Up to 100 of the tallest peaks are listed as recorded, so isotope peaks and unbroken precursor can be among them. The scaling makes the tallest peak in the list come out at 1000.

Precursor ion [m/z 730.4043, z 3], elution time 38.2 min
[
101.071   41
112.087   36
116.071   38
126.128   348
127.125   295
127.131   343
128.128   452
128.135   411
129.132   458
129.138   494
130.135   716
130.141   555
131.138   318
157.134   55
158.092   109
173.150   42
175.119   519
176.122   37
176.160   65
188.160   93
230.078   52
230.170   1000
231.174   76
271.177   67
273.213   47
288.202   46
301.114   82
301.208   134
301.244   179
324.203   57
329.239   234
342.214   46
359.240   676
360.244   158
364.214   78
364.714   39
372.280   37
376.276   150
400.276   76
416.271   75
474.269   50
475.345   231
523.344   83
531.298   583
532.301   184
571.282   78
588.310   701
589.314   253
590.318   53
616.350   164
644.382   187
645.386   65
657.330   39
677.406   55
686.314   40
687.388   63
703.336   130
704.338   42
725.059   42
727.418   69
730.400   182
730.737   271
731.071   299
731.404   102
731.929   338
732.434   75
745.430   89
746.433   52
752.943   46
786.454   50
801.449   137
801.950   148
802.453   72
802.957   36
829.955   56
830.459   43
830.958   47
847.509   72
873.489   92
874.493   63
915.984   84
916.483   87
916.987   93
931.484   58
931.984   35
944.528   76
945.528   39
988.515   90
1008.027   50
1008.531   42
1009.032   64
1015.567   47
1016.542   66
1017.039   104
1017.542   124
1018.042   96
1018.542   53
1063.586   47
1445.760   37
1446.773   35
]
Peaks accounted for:
Q immonium: 101.071
R-NH3 immonium: 112.087
tag reporter: 126.128
tag reporter: 127.125
tag reporter: 127.131
tag reporter: 128.128
tag reporter: 128.135
tag reporter: 129.132
tag reporter: 129.138
tag reporter: 130.135
tag reporter: 130.141
tag reporter: 131.138
y1-NH3+: 158.092
y1+: 175.119
y1+ 13C: 176.122
int(N(deam)N): 230.078
whole tag: 230.170
whole tag 13C: 231.174
y2-NH3+: 271.177
y2+: 288.202
int(NDA): 301.114
a1+: 301.244
b1+: 329.239
y3-NH3+: 342.214
y3+: 359.240
y3+ 13C: 360.244
b2+: 416.271
y4+: 474.269
b3+: 531.298
b3+ 13C: 532.301
y5-NH3+: 571.282
y5+: 588.310
y5+ 13C: 589.314
y5+ 13C2: 590.318
b4+: 644.382
b4+ 13C: 645.386
y6-NH3+: 686.314
y6+: 703.336
y6+ 13C: 704.338
b5-H2O+: 727.418
p+++: 730.400
p+++ 13C: 730.737
p+++ 13C2: 731.071
p+++ 13C3: 731.404
b5+: 745.430
b5+ 13C: 746.433
b11++: 801.449
b11++ 13C: 801.950
b11++ 13C2: 802.453
b11++ 13C3: 802.957
y13++: 829.955
y13++ 13C: 830.459
y13++ 13C2: 830.958
b6+: 873.489
b6+ 13C: 874.493
b13++: 915.984
b13++ 13C: 916.483
b13++ 13C2: 916.987
b7+: 944.528
b7+ 13C: 945.528
b8+: 1015.567
Proposed peptide: (tmt)-VSDLTQAANK(tmt)N(deam)NDALR
Confidence in the match: 99%
Modified residues: a TMT 6/10/11-plex tag on the N-terminus, a TMT 6/10/11-plex tag on K10 and deamidation on N11
Explained intensity: 80%
Bonds covered: 14 of 15
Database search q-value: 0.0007
Protein match: Desmin (Des, P31001)
Location: 299-314
Observed mass: 2188.191 Da
Order not shown by the fragments: N9-K10

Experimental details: Organism: Mus musculus. Experimental condition: strain: C57BL/6 background; material: tibialis anterior muscle; health: mixed: healthy and Duchenne muscular dystrophy models; time: 80 weeks of age; multiplexed genotypes: wild type, mdx, mdx52 (3 mice each); fraction: IEF fraction 29. The proteins had been digested by trypsin. Instrument: Q Exactive, HCD.